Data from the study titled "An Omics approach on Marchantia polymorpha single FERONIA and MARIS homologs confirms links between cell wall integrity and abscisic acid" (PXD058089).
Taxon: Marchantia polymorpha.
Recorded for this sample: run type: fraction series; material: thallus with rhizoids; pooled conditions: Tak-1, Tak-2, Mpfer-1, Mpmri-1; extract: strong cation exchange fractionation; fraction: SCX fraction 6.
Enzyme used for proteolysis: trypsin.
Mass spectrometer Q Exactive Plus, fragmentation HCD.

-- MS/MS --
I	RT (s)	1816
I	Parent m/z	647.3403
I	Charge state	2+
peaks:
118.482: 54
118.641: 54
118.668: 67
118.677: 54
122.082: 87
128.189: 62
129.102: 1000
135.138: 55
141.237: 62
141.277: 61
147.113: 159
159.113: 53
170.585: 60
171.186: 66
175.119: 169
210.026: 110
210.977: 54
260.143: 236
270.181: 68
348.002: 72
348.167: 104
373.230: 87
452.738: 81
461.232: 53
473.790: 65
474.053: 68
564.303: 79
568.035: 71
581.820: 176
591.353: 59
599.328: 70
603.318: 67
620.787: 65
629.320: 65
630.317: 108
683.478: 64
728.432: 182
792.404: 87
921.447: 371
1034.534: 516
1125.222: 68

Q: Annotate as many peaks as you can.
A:
* 147.113 = y1 +K
* 564.303 = y5
* 792.404 = y7 +EV
* 921.447 = y8 +E
* 461.232 = y8(2+)
* 1034.534 = y9 +I
* 581.820 = y10(2+) +K
* 260.143 = b2 +MK
* 373.230 = b3 +I
* 129.102 = y1-H2O

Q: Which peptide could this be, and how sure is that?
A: MKIEEVQSTTK 99%

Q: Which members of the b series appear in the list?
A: b2 and b3.

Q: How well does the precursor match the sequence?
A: Since the calculated m/z is 647.3396, the error works out to +1.1 ppm.

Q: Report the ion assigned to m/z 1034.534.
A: m/z 1034.534 = y9; the last 9 residues (IEEVQSTTK), charge 1+.

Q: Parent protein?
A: RuvB-like helicase (AXG93_2646s1170, A0A176W4Q7), residues 1 to 11.